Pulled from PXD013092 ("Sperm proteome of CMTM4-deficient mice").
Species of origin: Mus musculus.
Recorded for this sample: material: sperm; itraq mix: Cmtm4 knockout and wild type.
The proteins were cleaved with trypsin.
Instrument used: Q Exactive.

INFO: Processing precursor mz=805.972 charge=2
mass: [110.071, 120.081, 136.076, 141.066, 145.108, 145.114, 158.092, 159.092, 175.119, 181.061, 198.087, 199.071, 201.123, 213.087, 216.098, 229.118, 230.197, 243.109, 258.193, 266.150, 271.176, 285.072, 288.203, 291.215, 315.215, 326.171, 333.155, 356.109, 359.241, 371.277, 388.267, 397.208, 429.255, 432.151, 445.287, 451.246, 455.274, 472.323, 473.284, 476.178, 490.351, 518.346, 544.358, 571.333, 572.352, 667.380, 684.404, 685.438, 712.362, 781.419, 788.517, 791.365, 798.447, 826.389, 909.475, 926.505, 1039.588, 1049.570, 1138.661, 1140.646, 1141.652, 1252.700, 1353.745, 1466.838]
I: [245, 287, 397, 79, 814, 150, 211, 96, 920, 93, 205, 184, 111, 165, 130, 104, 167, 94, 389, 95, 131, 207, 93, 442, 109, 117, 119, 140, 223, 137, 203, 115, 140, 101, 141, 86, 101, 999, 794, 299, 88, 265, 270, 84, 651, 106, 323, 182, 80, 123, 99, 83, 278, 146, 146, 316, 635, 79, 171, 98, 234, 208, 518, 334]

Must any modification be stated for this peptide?
Yes, an iTRAQ 4-plex tag on the N-terminus.

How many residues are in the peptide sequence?
Length: 13 residues.

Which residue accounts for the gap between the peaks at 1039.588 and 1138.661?
The interval measures 99.073 and matches valine (V), residue mass 99.068.

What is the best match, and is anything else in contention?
{"[iTRAQ4plex]-ITNVLQNPDLALR": "99%"}

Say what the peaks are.
145.108 is intact tag, 158.092 is y1-NH3, 175.119 is y1, 198.087 is TN-H2O internal, 201.123 is DL-CO internal, 213.087 is PD internal, 216.098 is TN internal, 229.118 is DL internal, 230.197 is a1, 243.109 is QN internal, 258.193 is b1, 271.176 is y2-NH3, 288.203 is y2, 326.171 is PDL internal, 359.241 is b2, 397.208 is PDLA internal, 445.287 is a3, 455.274 is b3-H2O, 472.323 is y4, 473.284 is b3, 544.358 is a4, 572.352 is b4, 667.380 is y6-NH3, 684.404 is y6, 685.438 is b5, 781.419 is y7-NH3, 798.447 is y7, 909.475 is y8-NH3, 926.505 is y8, 1039.588 is y9, 1138.661 is y10, 1252.700 is b10, 1353.745 is y12

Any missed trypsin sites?
No, none.

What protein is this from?
Clathrin heavy chain 1 (Cltc, Q68FD5), residues 338 to 350 (other genes whose proteins hold it: 1).